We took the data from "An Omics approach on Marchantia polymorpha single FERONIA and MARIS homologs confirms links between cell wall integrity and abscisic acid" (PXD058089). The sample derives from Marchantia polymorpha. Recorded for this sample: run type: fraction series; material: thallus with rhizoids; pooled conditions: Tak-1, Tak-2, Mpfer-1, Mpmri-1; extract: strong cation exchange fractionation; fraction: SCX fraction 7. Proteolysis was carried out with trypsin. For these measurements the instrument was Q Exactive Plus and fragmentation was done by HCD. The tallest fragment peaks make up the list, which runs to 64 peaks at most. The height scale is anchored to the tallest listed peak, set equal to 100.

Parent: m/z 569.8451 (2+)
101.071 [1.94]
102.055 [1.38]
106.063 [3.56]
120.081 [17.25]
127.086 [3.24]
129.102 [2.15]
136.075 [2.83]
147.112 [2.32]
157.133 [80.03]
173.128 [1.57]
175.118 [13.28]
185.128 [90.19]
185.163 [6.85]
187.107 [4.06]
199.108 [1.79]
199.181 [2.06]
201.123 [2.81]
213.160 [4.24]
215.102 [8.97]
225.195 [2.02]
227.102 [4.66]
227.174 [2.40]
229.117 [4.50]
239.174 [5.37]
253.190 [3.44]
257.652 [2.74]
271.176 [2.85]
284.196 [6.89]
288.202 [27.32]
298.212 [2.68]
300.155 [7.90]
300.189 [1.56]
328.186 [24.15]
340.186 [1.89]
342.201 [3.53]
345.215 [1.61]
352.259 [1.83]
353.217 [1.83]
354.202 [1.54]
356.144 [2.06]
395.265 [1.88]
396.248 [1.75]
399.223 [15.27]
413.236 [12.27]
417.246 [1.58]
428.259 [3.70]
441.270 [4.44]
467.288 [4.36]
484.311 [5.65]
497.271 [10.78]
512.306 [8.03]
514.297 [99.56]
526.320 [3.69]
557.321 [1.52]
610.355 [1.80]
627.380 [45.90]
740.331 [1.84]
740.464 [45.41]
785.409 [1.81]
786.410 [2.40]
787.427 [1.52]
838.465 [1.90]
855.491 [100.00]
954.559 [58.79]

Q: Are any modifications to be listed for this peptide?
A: None.

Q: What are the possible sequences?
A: ALVDLLPEIR - 0.99

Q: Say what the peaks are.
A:
  102.055 imm. E
  157.133 a2
  175.118 y1
  185.128 b2
  185.163 int LV-CO
  187.107 int VD-CO
  199.108 int PE-CO
  199.181 int LL-CO
  201.123 int DL-CO
  213.160 int LV
  215.102 int VD
  227.102 int PE
  227.174 int LL
  229.117 int DL
  271.176 y2-NH3
  284.196 b3
  288.202 y2
  328.186 int LVD
  340.186 int LPE
  342.201 int DLL
  399.223 b4
  417.246 y3
  441.270 int LVDL
  484.311 a5
  497.271 y4-NH3
  512.306 b5
  514.297 y4
  610.355 y5-NH3
  627.380 y5
  740.464 y6
  838.465 y7-NH3
  855.491 y7
  954.559 y8

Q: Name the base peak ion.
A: The peak at m/z 855.491 is y7: the last 7 residues (DLLPEIR), charge 1+.

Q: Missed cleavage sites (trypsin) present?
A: Zero missed sites.

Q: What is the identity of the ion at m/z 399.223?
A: That peak, m/z 399.223, is b4: the first 4 residues (ALVD), charge 1+.